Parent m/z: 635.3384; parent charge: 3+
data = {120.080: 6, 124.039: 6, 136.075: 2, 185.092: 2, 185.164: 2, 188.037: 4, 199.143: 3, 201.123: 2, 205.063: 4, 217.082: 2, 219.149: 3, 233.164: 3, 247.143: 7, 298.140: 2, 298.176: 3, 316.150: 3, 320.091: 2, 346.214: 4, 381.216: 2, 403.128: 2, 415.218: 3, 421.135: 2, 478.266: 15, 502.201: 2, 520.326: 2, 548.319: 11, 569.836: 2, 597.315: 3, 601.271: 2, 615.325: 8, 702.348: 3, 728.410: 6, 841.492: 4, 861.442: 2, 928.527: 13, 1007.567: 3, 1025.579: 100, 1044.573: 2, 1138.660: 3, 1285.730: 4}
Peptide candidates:
1. GM(ox)DTVVFIPSIIHPSFK	very high, 99%
Formula: C89H138N20O24S; Calculated monoisotopic mass: 1902.9914 Da; Intensity explained: 91%; Bond coverage: 12 of 16; Neutral mass: 1902.993 Da; Order not shown by the fragments: G1-M2, S15-K17
Peak labels: 1025.579 y9, 478.266 y4, 928.527 y8, 548.319 PSIIH internal, 615.325 y5, 247.143 VF internal, 120.080 immonium F, 728.410 y6, 205.063 b2, 1285.730 y11, 841.492 y7, 346.214 VVF internal, 1007.567 y9-H2O, 702.348 b7-CH4SO, 1138.660 y10, 597.315 y5-H2O, 316.150 DTV internal, 219.149 VF-CO internal, 298.176 IPS internal, 415.218 DTVV internal, 199.143 VV internal, 201.123 TV internal, 298.140 DTV-H2O internal, 320.091 b3, 502.201 b5-H2O, 403.128 b4-H2O, 381.216 y3, 185.092 PS internal, 601.271 b6-H2O, 421.135 b4, 217.082 DT internal, 569.836 y10 2+

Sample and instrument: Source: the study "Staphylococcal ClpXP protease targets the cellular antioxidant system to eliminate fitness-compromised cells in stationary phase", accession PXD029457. Source organism: Staphylococcus aureus. enzyme=trypsin. Mass spectrometer used: Orbitrap Fusion Lumos.